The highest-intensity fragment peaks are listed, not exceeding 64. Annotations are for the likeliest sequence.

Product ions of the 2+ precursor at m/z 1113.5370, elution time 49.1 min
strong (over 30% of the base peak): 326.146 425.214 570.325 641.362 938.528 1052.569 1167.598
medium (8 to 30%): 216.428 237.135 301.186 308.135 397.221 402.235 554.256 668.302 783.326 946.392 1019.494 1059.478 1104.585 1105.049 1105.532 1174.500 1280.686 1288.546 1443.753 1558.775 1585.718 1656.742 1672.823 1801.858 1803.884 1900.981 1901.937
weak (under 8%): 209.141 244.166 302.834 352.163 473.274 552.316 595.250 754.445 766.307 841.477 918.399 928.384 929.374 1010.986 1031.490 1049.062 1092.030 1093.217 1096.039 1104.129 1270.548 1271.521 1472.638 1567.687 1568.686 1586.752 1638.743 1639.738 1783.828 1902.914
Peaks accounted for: 244.166 y2 +PK, 301.186 y3 +G, 402.235 y4 +T, 473.274 y5 +A, 570.325 y6 +P, 641.362 y7 +A, 754.445 y8 +L, 841.477 y9 +S, 938.528 y10 +P, 1052.569 y11 +N, 1167.598 y12 +D, 1280.686 y13 +I, 1443.753 y14 +Y, 1558.775 y15 +D, 1672.823 y16 +N, 1801.858 y17 +E, 1019.494 y19²⁺ +HV, 326.146 b3 +TSH, 425.214 b4 +V, 554.256 b5 +E, 668.302 b6 +N, 783.326 b7 +D, 946.392 b8 +Y, 1059.478 b9 +I, 1174.500 b10 +D, 1288.546 b11 +N, 1472.638 b13 +PS, 1585.718 b14 +L, 1656.742 b15 +A, 552.316 y6-H2O, 1783.828 y17-H2O, 1010.986 y19-NH3²⁺, 308.135 b3-H2O, 766.307 b7-NH3, 928.384 b8-H2O, 929.374 b8-NH3, 1270.548 b11-H2O, 1271.521 b11-NH3, 1567.687 b14-H2O, 1568.686 b14-NH3, 1638.743 b15-H2O, 1639.738 b15-NH3, 1031.490 b20-H2O²⁺, 397.221 a4, 918.399 a8, 209.141 int HV-CO, 237.135 int HV
Assignment: TSHVENDYIDNPSLAPATGPK
Posterior probability: 0.99
Not ruled out: none found
PTMs: none; Calculated mass: 2225.0600 Da; Explained intensity: 84%; Backbone bonds with an ion: 18 of 20; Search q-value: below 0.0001

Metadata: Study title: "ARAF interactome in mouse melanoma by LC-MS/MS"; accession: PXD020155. The sample analysed here came from Mus musculus. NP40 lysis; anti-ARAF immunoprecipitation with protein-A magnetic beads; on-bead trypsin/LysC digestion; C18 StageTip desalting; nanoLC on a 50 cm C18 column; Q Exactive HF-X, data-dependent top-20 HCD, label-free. Experimental condition: strain: NRAS-mutated mouse melanoma cells; material: cultured melanoma cells; medium: HAM F-12 with 10% fetal bovine serum; extract: anti-ARAF immunoprecipitation, on-bead tryptic digest. Proteolysis was carried out with trypsin. Mass spectrometer Q Exactive HF-X, fragmentation HCD.